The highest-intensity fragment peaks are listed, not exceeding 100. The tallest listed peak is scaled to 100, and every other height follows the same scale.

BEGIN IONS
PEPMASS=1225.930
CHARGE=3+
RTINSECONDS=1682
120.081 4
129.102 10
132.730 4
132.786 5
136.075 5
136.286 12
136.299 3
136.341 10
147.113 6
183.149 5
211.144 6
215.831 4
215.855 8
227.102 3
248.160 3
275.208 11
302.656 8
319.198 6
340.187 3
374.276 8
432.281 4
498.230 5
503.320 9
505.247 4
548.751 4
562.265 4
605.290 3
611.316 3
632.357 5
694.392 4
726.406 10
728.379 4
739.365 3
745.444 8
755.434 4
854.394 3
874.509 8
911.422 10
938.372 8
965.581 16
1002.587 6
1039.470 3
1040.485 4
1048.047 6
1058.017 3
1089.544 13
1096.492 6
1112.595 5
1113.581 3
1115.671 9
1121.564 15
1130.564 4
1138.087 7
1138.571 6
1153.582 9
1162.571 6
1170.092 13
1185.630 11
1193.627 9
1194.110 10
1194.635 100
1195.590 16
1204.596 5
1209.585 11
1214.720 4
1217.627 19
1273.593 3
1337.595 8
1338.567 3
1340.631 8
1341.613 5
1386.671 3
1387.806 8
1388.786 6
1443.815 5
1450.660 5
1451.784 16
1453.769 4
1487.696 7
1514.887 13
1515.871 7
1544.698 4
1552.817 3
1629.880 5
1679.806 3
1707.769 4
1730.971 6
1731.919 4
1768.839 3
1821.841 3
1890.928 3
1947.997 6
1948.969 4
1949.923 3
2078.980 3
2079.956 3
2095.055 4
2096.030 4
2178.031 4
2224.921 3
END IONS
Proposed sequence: RPEDIGAGDQGIMFGYATDETPELM[Oxidation]PLSHVLATK
Reliability: 99%
PTMs: oxidation on M25 | Chemical formula: C160H251N41O54S2 | Share of listed intensity explained: 25% | Bonds covered: 20 of 33 | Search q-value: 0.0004 | From protein: S-adenosylmethionine synthase (LOC100843457, I1HF18) | Measured neutral mass: 3674.768 Da
Peak identities: y9 965.581 | y13 1451.784 | b12 1209.585 | y1-H2O 129.102 | b9 911.422 | y13++ 726.406 | b13 1340.631 | b14 1487.696 | y1 147.113 | b11 1096.492 | y3 319.198 | precursor-CH4SO+++ 1204.596 | b4 498.230 | y10 1112.595 | Imm-Y 136.075 | b16 1707.769 | y4 432.281 | b15 1544.698 | b11++ 548.751 | Imm-F 120.081 | y7 755.434 | b7 739.365 | b12++ 605.290 | y19-NH3++ 1058.017 | y14 1552.817 | b16++ 854.394 | b5 611.316 | b24-H2O++ 1273.593 | y2 248.160 | b10 1039.470 | int(PEL) 340.187
Another precursor seems to contribute: LPM[Oxidation]FGC[Carbamidomethyl]TDATQVLKELEEVKK, 2+, precursor 1226.63. Ions: b2 211.144 | y2 275.208 | y3 374.276 | y4 503.320 | b4 505.247 | b5 562.265 | y5 632.357 | y6 745.444 | b8 938.372 | y8 1002.587 | y9 1115.671 | b13 1450.660 | y17 1947.997 | b17 1949.923 | b18 2078.980 | b19 2178.031

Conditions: The sample is from Brachypodium distachyon. Conditions of this sample: material: leaf; health: healthy; extract: co-immunoprecipitation eluate, in-gel trypsin digest. Proteins were subjected to digestion with trypsin. Instrument = Q Exactive HF; fragmentation = HCD.